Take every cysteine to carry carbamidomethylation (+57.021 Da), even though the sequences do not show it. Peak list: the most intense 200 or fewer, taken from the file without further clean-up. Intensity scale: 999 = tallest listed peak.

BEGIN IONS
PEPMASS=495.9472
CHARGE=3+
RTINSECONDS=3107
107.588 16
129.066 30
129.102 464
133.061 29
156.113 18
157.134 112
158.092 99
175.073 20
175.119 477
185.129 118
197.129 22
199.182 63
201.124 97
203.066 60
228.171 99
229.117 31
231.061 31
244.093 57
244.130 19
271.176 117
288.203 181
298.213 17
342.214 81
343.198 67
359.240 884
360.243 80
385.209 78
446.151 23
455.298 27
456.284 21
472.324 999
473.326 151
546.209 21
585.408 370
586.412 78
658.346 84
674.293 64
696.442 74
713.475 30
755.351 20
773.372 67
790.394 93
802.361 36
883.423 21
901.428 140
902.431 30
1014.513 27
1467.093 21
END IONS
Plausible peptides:
1. VKDLSDDQLIALR 85%
2. KVDLSDDQLIALR 15%
Formula: C64H112N18O22
Precursor error: -0.1 ppm
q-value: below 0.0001
Source protein: 30S ribosomal protein S13 (rpsM, A0ACD4B4K8)
Location: 45-57
Order taken from the database: V1-K2, S5-D6
Matched peaks, taking the likeliest candidate: {"472.324": "y4", "359.240": "y3", "175.119": "y1", "585.408": "y5", "288.203": "y2", "473.326": "y4+i", "901.428": "b8", "185.129": "internal-IA", "271.176": "y2-17", "157.134": "internal-IA-28", "158.092": "y1-17", "228.171": "b2", "201.124": "internal-LS", "658.346": "b6", "342.214": "y3-17", "360.243": "y3+i", "586.412": "y5+i", "696.442": "y6-17", "343.198": "b3", "773.372": "b7", "203.066": "internal-SD", "244.093": "internal-DQ", "231.061": "internal-DD", "229.117": "internal-DL", "902.431": "b8+i", "713.475": "y6", "1014.513": "b9", "455.298": "y4-17", "446.151": "internal-SDDQ", "883.423": "b8-18", "456.284": "b4", "175.073": "internal-SD-28", "755.351": "b7-18", "244.130": "internal-KD", "298.213": "internal-LIA"}

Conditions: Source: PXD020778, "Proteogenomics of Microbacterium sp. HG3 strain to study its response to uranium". This one is from Microbacterium sp. Sample details: strain: HG3. Cleavage enzyme: trypsin. The peptides were measured on Q Exactive HF.